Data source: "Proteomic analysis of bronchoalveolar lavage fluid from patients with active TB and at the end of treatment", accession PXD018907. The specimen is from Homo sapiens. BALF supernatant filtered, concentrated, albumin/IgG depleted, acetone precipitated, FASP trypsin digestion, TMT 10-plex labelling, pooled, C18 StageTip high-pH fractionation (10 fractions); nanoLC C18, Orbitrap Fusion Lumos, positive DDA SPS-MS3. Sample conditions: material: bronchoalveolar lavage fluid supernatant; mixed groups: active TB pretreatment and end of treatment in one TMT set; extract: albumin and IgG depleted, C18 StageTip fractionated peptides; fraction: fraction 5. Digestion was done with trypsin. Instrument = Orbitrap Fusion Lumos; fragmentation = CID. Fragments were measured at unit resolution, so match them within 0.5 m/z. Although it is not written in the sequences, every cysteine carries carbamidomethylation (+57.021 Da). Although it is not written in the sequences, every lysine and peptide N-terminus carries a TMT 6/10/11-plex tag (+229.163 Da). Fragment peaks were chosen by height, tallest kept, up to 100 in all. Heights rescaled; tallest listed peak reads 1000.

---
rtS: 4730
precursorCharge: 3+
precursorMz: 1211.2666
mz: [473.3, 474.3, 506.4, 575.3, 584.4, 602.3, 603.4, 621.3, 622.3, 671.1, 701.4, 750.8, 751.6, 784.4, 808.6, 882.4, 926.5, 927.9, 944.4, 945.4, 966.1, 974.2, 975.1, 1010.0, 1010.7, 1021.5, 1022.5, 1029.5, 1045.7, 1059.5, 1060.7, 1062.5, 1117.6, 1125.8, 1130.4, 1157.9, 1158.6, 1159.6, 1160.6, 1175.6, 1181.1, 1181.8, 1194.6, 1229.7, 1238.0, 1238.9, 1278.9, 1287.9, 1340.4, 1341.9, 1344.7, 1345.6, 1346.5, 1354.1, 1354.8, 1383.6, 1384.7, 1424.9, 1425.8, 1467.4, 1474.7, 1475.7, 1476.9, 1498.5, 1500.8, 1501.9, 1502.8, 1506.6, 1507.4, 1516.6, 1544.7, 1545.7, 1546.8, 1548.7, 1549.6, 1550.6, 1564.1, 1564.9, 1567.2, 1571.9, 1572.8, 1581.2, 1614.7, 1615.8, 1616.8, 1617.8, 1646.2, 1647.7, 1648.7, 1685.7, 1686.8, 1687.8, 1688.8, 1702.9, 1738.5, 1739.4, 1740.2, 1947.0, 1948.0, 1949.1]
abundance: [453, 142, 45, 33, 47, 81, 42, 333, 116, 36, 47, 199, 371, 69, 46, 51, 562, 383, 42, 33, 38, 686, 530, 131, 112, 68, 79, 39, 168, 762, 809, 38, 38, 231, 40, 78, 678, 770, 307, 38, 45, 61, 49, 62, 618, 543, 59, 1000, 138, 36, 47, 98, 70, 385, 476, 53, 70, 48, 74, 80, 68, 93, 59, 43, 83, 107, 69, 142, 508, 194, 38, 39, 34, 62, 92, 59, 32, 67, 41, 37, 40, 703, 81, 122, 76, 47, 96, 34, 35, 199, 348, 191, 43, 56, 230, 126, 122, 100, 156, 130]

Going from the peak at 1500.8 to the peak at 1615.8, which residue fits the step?
Gap: 115.0 | Match: aspartate (D) | Residue mass: 115.0

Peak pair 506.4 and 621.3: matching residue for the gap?
The gap equals 114.9 and corresponds to aspartate (D), which has a residue mass of 115.0.

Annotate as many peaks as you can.
| m/z | ion |
|---|---|
| 1059.5 | b(6) |
| 974.2 | y(13)++ |
| 1158.6 | b(7) |
| 1238.0 | y(18)++ |
| 926.5 | y(6) |
| 473.3 | y(2) |
| 1354.1 | b(19)++ |
| 621.3 | b(3) |
| 750.8 | y(16)+++ or y(9)++ |
| 1685.7 | b(12) |
| 474.3 | y(2) 13C |
| 1506.6 | y(22)++ or b(22)-H2O++ |
| 1010.0 | y(14)++ |
| 1615.8 | y(10) |
| 622.3 | b(3) 13C |
| 1947.0 | y(13) |
| 1500.8 | y(9) |
| 1614.7 | b(11) |
| 602.3 | y(3) |
| 1616.8 | y(10) 13C |
| 784.4 | b(4) |
| 1383.6 | b(9) |
| 1424.9 | y(21)++ |
| 701.4 | y(4) |
| 584.4 | y(3)-H2O |
| 808.6 | y(10)++ |
| 506.4 | b(2) |
| 944.4 | b(5) |
| 671.1 | y(8)++ |
| 945.4 | b(5) 13C |

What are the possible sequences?
#1 LYDYCDVPQCAAPSFDCGKPQVEPK 99%